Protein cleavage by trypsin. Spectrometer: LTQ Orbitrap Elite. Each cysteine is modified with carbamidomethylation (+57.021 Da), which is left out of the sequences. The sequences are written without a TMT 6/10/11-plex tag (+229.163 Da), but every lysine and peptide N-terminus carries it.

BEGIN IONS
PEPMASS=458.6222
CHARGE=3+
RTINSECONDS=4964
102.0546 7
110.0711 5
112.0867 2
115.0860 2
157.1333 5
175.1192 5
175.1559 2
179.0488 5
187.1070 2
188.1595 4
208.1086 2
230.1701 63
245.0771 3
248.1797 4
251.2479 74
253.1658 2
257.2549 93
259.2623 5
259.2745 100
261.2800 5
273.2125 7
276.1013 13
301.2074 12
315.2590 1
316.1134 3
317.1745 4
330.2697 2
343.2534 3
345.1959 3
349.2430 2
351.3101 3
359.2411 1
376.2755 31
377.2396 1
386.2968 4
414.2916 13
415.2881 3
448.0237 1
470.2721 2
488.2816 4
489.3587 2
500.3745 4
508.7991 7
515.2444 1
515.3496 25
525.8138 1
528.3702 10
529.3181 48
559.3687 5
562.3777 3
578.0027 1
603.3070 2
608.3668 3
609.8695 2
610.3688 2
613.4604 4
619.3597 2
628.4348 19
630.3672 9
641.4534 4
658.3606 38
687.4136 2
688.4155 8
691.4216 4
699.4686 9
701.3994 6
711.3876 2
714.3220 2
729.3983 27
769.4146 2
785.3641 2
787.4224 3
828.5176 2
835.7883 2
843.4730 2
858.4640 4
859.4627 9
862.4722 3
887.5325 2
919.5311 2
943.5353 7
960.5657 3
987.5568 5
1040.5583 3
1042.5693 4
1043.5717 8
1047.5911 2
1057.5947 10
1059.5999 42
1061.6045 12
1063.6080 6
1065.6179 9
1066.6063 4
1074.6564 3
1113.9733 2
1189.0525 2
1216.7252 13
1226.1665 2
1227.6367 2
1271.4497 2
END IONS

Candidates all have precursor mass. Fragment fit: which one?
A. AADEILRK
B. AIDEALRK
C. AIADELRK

Answer: B

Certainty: 95%
Labelled peaks:
230.17 whole tag
529.32 b3
658.36 b4
376.28 y1
729.40 b5
515.35 y2-NH3
628.43 y3-NH3
414.29 b2
301.21 b1
630.37 a4
699.47 y4-NH3
273.21 a1
102.05 immonium E
943.54 y6-NH3
701.40 a5
386.30 a2
316.11 int DEA
960.57 y6
112.09 immonium R-NH3
828.52 y5-NH3
711.39 b5-H2O
470.27 int EALR